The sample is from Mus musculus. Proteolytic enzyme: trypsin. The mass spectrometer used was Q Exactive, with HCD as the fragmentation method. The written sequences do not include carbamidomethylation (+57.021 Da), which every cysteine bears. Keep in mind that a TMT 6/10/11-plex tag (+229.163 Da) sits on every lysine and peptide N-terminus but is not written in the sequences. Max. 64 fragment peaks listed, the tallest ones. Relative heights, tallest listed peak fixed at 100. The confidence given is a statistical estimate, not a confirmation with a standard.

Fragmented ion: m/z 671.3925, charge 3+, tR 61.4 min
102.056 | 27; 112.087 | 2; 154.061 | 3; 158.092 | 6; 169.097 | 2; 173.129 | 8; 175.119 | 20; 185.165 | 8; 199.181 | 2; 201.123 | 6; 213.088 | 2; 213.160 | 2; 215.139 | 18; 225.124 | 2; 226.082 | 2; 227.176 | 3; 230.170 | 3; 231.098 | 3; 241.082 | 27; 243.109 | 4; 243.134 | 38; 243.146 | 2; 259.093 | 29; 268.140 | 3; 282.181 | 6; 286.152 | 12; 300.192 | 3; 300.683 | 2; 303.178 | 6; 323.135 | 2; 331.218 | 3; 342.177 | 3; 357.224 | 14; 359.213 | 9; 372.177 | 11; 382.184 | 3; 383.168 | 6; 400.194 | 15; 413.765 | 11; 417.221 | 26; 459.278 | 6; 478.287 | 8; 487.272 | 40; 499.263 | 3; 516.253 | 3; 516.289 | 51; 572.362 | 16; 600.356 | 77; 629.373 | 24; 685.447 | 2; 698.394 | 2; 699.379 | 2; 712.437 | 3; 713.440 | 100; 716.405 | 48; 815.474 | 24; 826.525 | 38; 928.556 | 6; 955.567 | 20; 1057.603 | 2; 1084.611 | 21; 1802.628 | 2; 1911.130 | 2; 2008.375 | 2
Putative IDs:
1. EQLLLEELVSLVNQR (99%)
Mods: only the fixed ones | Molecular formula: C86[13C]4H155N22[15N]O28 | Calculated mass: 2011.1516 Da | Precursor mass error: +2.0 ppm | Bond coverage: 14 of 14 | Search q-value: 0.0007 | Protein match: EH domain-binding protein 1-like protein 1 (Ehbp1l1, Q99MS7) | Precursor neutral mass: 2011.156 Da
Identified fragments:
102.056 | 27 Imm-E; 112.087 | 2 Imm-R-NH3; 154.061 | 3 none; 158.092 | 6 y1-NH3; 169.097 | 2 none; 173.129 | 8 internal SL-CO; 175.119 | 20 y1; 185.165 | 8 internal LV-CO; 199.181 | 2 internal LL-CO; 201.123 | 6 internal SL; 213.088 | 2 none; 213.160 | 2 internal LV; 215.139 | 18 internal LE-CO; 225.124 | 2 internal LE-H2O; 226.082 | 2 none; 227.176 | 3 internal LL; 230.170 | 3 intact tag; 231.098 | 3 internal EE-CO; 241.082 | 27 internal EE-H2O; 243.109 | 4 internal NQ; 243.134 | 38 internal LE; 243.146 | 2 none; 259.093 | 29 internal EE; 268.140 | 3 none; 282.181 | 6 internal LVS-H2O; 286.152 | 12 y2-NH3; 300.192 | 3 internal LVS; 300.683 | 2 none; 303.178 | 6 y2; 323.135 | 2 none; 331.218 | 3 a1; 342.177 | 3 internal VNQ; 357.224 | 14 none; 359.213 | 9 b1; 372.177 | 11 internal LEE; 382.184 | 3 none; 383.168 | 6 none; 400.194 | 15 y3-NH3; 413.765 | 11 none; 417.221 | 26 y3; 459.278 | 6 a2; 478.287 | 8 none; 487.272 | 40 b2; 499.263 | 3 y4-NH3; 516.253 | 3 none; 516.289 | 51 y4; 572.362 | 16 a3; 600.356 | 77 b3; 629.373 | 24 y5; 685.447 | 2 a4; 698.394 | 2 y6-H2O; 699.379 | 2 y6-NH3; 712.437 | 3 none; 713.440 | 100 b4; 716.405 | 48 y6; 815.474 | 24 y7; 826.525 | 38 b5; 928.556 | 6 y8; 955.567 | 20 b6; 1057.603 | 2 y9; 1084.611 | 21 b7; 1802.628 | 2 none; 1911.130 | 2 none; 2008.375 | 2 none